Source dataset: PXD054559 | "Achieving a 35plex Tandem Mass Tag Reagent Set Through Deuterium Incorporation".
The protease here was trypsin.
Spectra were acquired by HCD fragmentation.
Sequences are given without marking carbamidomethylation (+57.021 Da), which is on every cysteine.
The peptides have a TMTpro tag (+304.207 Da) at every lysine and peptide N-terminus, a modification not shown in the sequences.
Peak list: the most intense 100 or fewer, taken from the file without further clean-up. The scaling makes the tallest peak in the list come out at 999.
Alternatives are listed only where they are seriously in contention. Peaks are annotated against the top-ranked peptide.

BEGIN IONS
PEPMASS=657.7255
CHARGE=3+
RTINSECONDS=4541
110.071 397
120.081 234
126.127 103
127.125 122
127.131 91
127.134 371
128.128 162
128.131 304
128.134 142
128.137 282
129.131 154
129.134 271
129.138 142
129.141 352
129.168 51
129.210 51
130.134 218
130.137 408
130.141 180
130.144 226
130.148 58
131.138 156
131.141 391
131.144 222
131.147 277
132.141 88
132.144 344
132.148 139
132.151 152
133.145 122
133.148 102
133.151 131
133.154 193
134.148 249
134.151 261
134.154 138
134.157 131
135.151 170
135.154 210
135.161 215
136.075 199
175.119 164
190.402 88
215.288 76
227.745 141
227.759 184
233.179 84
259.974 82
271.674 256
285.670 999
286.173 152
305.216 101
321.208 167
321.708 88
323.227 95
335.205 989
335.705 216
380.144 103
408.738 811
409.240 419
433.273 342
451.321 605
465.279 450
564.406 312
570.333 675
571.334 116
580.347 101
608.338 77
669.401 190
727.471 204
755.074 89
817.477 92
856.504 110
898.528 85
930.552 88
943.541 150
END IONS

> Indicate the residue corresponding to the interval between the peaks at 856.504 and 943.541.
With a residue mass of 87.032, serine (S) matches the gap of 87.037.

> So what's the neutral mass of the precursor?
That works out to 1970.155 Da: (m/z − 1.00728) × 3.

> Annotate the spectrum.
mz,ion
451.321,y_1
564.406,y_2
727.471,y_3
856.504,y_4
943.541,y_5
433.273,b_1
570.333,b_2
285.670,b_2^2
669.401,b_3
335.205,b_3^2
408.738,b_4^2
465.279,b_5^2
380.144,int(SEY)
110.071,Imm-H
120.081,Imm-F
136.075,Imm-Y
305.216,whole tag
126.127,reporter ion
127.125,reporter ion
127.131,reporter ion
127.134,reporter ion
128.128,reporter ion
128.131,reporter ion
128.134,reporter ion
128.137,reporter ion
129.131,reporter ion
129.134,reporter ion
129.138,reporter ion
129.141,reporter ion
130.134,reporter ion
130.137,reporter ion
130.141,reporter ion
130.144,reporter ion
130.148,reporter ion
131.138,reporter ion
131.141,reporter ion
131.144,reporter ion
131.147,reporter ion
132.141,reporter ion
132.144,reporter ion
132.148,reporter ion
132.151,reporter ion
133.145,reporter ion
133.148,reporter ion
133.151,reporter ion
133.154,reporter ion
134.148,reporter ion
134.151,reporter ion
134.154,reporter ion
134.157,reporter ion
135.151,reporter ion
135.154,reporter ion
135.161,reporter ion
286.173,b_2^2 iso1
335.705,b_3^2 iso1
409.240,b_4^2 iso1
571.334,b_2 iso1

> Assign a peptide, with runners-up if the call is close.
QHVFLVSEYLK [almost certain, 99%]

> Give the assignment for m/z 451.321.
The ion y_1 gives the peak at m/z 451.321; it corresponds to the last residue (K), charge 1+.

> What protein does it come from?
Ribonuclease H2 subunit B (RNASEH2B, Q5TBB1), residues 15 to 25.